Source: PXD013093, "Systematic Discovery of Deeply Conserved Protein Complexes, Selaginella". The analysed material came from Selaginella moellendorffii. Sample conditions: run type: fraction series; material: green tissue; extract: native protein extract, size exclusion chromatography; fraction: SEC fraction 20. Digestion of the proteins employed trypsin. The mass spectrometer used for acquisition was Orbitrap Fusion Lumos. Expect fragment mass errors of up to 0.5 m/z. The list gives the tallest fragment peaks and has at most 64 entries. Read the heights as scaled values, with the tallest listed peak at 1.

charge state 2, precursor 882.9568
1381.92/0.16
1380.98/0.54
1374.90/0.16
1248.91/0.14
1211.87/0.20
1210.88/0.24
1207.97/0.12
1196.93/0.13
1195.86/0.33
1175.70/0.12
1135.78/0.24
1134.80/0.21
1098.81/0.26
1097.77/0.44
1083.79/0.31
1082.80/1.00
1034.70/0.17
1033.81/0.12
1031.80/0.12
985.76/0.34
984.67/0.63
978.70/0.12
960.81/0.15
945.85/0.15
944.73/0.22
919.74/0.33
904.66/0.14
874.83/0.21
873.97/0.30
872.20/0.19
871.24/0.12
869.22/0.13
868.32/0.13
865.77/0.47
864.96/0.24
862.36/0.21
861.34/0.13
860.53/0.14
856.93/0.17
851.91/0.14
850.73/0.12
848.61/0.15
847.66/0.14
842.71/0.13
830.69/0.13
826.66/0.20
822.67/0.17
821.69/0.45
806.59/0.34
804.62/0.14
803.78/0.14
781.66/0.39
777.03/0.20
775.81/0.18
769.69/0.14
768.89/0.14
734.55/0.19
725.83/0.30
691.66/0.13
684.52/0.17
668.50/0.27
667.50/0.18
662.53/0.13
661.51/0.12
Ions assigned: 668.50 = b7 | 725.83 = y15++ | 734.55 = y8 | 781.66 = b8 | 821.69 = y9 | 822.67 = y9 13C | 826.66 = y17++ | 944.73 = b9 | 945.85 = b9 13C | 984.67 = y10 | 985.76 = y10 13C | 1031.80 = b10 | 1097.77 = y11 | 1098.81 = y11 13C | 1175.70 = b12 | 1210.88 = y12 | 1211.87 = y12 13C
Suggested sequence: LSDPAALLYSSGTTGPSK [90%]
Mods: none
Chemical formula: C77H125N19O28
Monoisotopic mass: 1763.8941 Da
Bonds covered: 8 of 17
Neutral mass: 1763.899 Da
Stretches of unproven order: S2-D3, P4-A6, S11-G12, T13-K18